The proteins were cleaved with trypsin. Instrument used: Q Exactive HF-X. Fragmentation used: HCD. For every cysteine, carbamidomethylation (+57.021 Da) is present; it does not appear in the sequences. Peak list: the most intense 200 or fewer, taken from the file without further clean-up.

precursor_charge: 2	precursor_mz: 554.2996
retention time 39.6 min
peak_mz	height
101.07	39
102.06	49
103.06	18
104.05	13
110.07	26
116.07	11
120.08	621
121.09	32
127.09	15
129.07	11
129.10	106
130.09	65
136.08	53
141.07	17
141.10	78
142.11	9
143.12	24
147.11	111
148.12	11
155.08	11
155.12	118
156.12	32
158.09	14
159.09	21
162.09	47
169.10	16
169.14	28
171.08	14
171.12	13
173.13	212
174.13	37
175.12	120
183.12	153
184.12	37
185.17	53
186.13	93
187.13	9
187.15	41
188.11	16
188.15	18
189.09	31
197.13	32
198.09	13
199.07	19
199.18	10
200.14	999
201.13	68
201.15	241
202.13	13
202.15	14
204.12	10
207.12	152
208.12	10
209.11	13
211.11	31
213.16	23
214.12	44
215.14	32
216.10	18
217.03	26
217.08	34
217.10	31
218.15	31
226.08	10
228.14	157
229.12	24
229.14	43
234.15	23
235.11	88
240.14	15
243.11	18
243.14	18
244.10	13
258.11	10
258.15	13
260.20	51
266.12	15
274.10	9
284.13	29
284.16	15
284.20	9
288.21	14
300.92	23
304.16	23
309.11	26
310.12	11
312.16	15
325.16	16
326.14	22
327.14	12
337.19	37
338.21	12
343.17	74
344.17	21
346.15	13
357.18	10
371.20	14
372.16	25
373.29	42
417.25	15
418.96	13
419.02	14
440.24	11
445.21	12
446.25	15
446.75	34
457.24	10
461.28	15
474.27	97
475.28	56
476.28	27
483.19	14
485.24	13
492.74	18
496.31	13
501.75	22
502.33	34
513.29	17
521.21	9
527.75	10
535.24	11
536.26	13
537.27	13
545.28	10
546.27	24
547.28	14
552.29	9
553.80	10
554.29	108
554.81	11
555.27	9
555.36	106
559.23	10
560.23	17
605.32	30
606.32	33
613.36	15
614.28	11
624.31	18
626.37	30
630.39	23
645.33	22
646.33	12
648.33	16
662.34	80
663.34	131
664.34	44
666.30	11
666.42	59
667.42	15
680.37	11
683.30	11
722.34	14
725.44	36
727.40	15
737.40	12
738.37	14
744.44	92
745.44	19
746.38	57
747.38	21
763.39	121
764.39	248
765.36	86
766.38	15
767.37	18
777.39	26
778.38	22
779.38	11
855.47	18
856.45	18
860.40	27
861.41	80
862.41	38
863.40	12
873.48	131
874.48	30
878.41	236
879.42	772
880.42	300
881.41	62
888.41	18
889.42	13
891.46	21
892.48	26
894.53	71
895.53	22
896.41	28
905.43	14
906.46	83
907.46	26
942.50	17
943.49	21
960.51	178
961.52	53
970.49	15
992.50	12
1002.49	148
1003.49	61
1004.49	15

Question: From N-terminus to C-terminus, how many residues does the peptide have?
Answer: It has 9 residues.

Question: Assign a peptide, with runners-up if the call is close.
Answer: FSENQELLK 0.90

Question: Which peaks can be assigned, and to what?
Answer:
- Q immonium, 101.07
- E immonium, 102.06
- F immonium, 120.08
- F immonium M+1, 121.09
- y1-18, 129.10
- y1-17, 130.09
- y1, 147.11
- y1 M+1, 148.12
- a2, 207.12
- a2 M+1, 208.12
- b2-18, 217.10
- b2, 235.11
- y2, 260.20
- b3-18, 346.15
- QEL internal, 371.20
- ENQ internal, 372.16
- y3, 373.29
- NQEL internal, 485.24
- y4, 502.33
- y5-17, 613.36
- y5, 630.39
- y6, 744.44
- y6 M+1, 745.44
- y7-18, 855.47
- y7-17, 856.45
- y7, 873.48
- y7 M+1, 874.48
- y8-18, 942.50
- y8-17, 943.49
- y8, 960.51
- y8 M+1, 961.52
Apparently also in the isolation window: NVEVGIAHIR/2 at m/z 554.33, with y1 175.12, b2 214.12, y2 288.21, b3 343.17, y4 496.31, y6 666.42, y8 894.53